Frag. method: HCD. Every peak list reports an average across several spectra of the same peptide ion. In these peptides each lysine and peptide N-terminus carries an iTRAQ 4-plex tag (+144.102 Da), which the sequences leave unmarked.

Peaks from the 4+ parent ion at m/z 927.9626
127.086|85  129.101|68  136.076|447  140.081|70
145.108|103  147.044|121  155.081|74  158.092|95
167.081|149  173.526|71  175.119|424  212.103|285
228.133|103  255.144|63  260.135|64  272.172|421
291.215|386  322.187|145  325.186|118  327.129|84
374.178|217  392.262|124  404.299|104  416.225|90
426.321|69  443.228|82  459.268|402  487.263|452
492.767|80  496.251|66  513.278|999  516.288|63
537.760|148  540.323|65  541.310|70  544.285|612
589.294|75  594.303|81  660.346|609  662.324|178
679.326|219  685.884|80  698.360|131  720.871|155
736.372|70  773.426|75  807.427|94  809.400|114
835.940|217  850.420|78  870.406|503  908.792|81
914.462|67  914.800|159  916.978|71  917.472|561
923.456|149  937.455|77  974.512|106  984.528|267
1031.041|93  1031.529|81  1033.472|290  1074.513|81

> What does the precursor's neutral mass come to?
With 1.00728 as the proton mass, (m/z − 1.00728) × 4 = 3707.821 Da.

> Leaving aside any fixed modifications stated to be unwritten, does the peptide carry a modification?
No reportable modification.

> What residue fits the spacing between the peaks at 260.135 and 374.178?
Gap: 114.043 | Match: asparagine (N) | Residue mass: 114.043

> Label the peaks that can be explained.
y5 (513.278) | b4 (544.285) | y6 (660.346) | y15(2+) (917.472) | b8 (870.406) | b3 (487.263) | imm(Y) (136.076) | y1 (175.119) | y2 (272.172) | a3 (459.268) | b9 (1033.472) | internal PN (212.103) | y9 (984.528) | y14(2+) (835.940) | b2 (374.178) | parent-H2O(4+) (923.456) | b6 (698.360) | internal PNL (325.186) | internal NI (228.133) | intact tag (145.108) | y1-NH3 (158.092) | y13(2+) (807.427) | y17(2+) (1031.041) | y4 (416.225) | internal GP-CO (127.086) | internal PGGD (327.129) | y17(2+) 13C (1031.529) | y9(2+) (492.767) | y11(2+) (685.884) | y7 (773.426) | internal GP (155.081) | y5-NH3 (496.251) | b1 (260.135) | a4 (516.288) | y2-NH3 (255.144)

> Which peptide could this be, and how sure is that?
DNIGPGGDYPNLYQNIYGNEKNPNIFPGSPR (near certain)

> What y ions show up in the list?
y1, y2, y4, y5, y6, y7, y9, y11, y13, y14, y15 and y17.

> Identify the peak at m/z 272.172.
m/z 272.172 is labelled y2, which refers to the last 2 residues (PR), charge 1+.